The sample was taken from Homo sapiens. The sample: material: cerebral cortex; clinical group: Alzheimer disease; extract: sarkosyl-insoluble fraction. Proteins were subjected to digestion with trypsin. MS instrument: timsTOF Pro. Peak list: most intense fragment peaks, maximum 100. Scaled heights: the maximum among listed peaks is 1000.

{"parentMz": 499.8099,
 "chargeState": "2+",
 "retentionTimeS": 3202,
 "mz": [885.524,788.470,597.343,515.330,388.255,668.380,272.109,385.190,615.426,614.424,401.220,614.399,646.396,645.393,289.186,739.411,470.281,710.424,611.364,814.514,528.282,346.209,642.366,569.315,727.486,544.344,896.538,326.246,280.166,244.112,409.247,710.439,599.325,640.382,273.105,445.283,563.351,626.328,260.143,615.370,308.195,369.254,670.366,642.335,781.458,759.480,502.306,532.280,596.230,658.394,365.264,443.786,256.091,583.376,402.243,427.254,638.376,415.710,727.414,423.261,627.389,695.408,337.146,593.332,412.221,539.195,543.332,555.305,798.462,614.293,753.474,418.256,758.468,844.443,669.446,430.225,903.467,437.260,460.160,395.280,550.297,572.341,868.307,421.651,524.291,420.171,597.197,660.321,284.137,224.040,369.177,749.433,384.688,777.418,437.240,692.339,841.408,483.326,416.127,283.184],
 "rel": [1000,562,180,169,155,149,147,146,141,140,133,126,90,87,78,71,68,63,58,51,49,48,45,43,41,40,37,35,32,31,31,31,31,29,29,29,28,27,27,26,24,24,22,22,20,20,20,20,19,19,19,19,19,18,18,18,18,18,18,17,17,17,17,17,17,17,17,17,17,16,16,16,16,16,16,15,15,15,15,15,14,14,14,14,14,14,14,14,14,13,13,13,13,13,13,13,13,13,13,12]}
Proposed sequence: IPC[Propionamide]LIVAAK (0.98)
Chemical formula: C46H83N11O11S; Calculated monoisotopic mass: 997.5994 Da; Intensity explained: 55%; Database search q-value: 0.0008; Protein: Mitochondrial Rho GTPase 1 (RHOT1, Q8IXI2); Protein positions: 520-528; Observed mass: 997.605 Da; Order not shown by the fragments: A8-K9
Assigned peaks:
* 289.186 = y3
* 388.255 = y4
* 614.424 = y6
* 788.470 = y7
* 885.524 = y8
* 385.190 = b3
* 611.364 = b5
* 710.424 = b6
* 781.458 = b7
* 753.474 = a7
* 244.112 = internal-PC[Propionamide]-CO
* 272.109 = internal-PC[Propionamide]
* 326.246 = internal-LIV
* 401.220 = internal-C[Propionamide]LI
* 597.343 = internal-PC[Propionamide]LIV
* 668.380 = internal-PC[Propionamide]LIVA